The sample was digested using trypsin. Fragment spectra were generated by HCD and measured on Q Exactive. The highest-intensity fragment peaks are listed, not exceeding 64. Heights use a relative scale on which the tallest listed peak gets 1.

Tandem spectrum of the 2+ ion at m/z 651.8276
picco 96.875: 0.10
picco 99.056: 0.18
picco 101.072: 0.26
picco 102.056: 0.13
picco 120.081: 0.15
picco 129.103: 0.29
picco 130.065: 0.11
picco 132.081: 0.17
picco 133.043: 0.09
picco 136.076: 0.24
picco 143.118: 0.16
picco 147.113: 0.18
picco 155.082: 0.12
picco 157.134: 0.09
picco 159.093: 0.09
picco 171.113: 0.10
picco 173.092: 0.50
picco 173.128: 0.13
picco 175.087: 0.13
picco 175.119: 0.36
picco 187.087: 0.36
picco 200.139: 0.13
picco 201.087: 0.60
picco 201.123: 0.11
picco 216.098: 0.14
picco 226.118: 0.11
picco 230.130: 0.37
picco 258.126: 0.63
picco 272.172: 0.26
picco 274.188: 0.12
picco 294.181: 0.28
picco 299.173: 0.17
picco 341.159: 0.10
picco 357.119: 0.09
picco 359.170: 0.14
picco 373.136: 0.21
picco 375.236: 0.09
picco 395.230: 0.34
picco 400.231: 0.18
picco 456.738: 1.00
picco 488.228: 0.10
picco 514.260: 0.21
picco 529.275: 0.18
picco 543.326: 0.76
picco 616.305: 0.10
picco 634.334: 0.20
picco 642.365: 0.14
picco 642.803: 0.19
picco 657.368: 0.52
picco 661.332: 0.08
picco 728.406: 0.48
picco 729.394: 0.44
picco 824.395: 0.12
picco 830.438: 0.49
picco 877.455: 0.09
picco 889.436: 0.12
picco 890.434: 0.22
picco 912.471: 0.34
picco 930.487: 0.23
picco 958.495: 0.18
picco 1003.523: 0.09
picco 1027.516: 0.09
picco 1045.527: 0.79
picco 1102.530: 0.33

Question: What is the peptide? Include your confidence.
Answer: AWSQTSLEQPR
Match confidence: confident, 99%

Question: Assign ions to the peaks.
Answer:
101.07  Q immonium
102.06  E immonium
159.09  W immonium
175.12  y1
230.13  a2
258.13  b2
272.17  y2
400.23  y3
514.26  y9-18^2
529.28  y4
616.31  y10^2
642.37  y5
729.39  y6
830.44  y7
958.50  y8
1027.52  y9-18
1045.53  y9

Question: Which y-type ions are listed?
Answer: y1, y2, y3, y4, y5, y6, y7, y8, y9 and y10.

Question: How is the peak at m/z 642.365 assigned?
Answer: Peak at m/z 642.365, assigned y5: the last 5 residues (LEQPR), charge 1+.

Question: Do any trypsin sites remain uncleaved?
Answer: No.